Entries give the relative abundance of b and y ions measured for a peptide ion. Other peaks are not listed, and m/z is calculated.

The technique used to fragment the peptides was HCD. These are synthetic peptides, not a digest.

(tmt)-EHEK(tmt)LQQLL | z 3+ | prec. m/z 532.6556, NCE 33
132.102 10 y1
245.186 19 y2
248.639 4 b2^2
313.161 10 b3^2
359.213 4 b1
373.245 4 y3
491.790 48 b4^2
496.272 10 b2
548.332 56 b5^2
612.361 100 b6^2
625.314 2 b3
676.390 79 b7^2
732.932 8 b8^2

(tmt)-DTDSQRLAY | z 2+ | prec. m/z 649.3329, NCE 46
182.081 16 y1
253.118 6 y2
345.197 28 b1
446.245 16 b2
466.735 8 b6^2
522.303 5 y4
561.272 100 b3
648.304 29 b4
650.362 2 y5
737.394 26 y6
776.362 17 b5
852.421 3 y7
953.469 10 y8

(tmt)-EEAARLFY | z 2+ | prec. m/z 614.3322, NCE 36
182.081 21 y1
329.150 33 y2
359.213 33 b1
393.719 100 b5^2
450.261 17 b6^2
488.255 52 b2
523.795 31 b7^2
559.292 88 b3
598.335 6 y4
630.330 56 b4
669.372 10 y5
740.409 46 y6
786.431 4 b5
869.452 62 y7

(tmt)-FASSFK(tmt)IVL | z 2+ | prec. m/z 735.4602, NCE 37
231.170 8 y2
377.239 40 b1
448.276 25 b2
535.308 17 b3
563.837 95 b6^2
620.379 100 b7^2
622.340 13 b4
669.913 82 b8^2
701.512 13 y4
769.408 14 b5
848.581 7 y5
935.613 9 y6
1022.645 14 y7
1093.682 21 y8

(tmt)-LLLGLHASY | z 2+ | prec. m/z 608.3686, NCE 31
182.081 4 y1
269.113 3 y2
343.254 4 b1
438.797 72 b6^2
456.338 5 b2
474.316 33 b7^2
477.209 8 y4
517.832 24 b8^2
569.422 6 b3
626.444 34 b4
647.315 1 y6
739.528 100 b5
760.399 1 y7
876.587 6 b6

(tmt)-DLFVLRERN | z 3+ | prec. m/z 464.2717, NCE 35
133.061 3 y1
289.162 11 y2
344.198 3 y5^2
345.197 48 b1
393.733 2 y6^2
418.204 10 y3
458.281 99 b2
487.305 14 b6^2
523.809 34 y8^2
551.827 18 b7^2
605.350 100 b3
687.390 3 y5
704.418 26 b4
817.502 3 b5

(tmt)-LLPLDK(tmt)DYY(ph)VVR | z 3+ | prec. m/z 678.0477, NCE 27
175.119 37 y1
274.187 3 y2
343.254 14 b1
456.338 24 b2
553.391 3 b3
569.884 10 b6^2
626.320 100 y7^2
627.397 75 b7^2
683.834 6 y8^2
708.929 8 b8^2
779.349 22 y5
781.502 34 b5
788.902 26 y10^2
830.444 7 b9^2
845.444 14 y11^2
879.978 16 b10^2
929.512 29 b11^2

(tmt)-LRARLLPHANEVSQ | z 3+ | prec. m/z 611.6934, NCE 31
147.076 53 y1
234.108 50 y2
333.177 1 y3
476.835 7 b6^2
593.890 13 b8^2
629.409 8 b9^2
686.430 11 b10^2
750.952 100 b11^2
800.486 58 b12^2
844.002 29 b13^2

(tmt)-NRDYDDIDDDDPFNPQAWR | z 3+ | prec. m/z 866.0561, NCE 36
175.119 32 y1
250.661 3 b2^2
308.174 24 b3^2
329.177 3 y5^2
344.213 3 b1
361.198 7 y2
389.706 3 b4^2
432.235 11 y3
447.219 47 b5^2
504.733 100 b6^2
508.259 1 y8^2
560.294 5 y4
561.275 6 b7^2
615.341 8 b3
618.788 32 b8^2
623.286 3 y10^2
657.347 49 y5
676.302 25 b9^2
733.815 25 b10^2
771.390 20 y6
791.329 48 b11^2
839.855 5 b12^2
893.431 7 b5
918.458 17 y7
970.411 3 b14^2
991.414 14 y16^2
1008.458 15 b6
1015.511 84 y8
1236.569 4 b8
1245.565 4 y10
1351.596 2 b9
1360.592 4 y11
1466.623 3 b10
1475.619 4 y12
1581.650 8 b11

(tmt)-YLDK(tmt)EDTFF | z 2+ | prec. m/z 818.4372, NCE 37
313.155 2 y2
393.234 22 b1
489.805 4 b4^2
506.318 9 b2
554.326 9 b5^2
611.840 100 b6^2
621.345 42 b3
662.363 18 b7^2
735.898 11 b8^2
1015.530 18 y6
1130.557 6 y7
1222.672 2 b6
1243.641 8 y8

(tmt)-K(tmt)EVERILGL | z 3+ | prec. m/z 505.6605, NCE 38
132.102 57 y1
189.123 96 y2
294.218 30 b1^2
302.207 17 y3
358.739 91 b2^2
408.273 78 b3^2
415.292 4 y4
464.777 9 y8^2
472.794 100 b4^2
550.845 17 b5^2
571.393 39 y5
607.387 4 b6^2
663.929 4 b7^2
692.440 9 b8^2
700.435 17 y6
799.504 35 y7
928.546 30 y8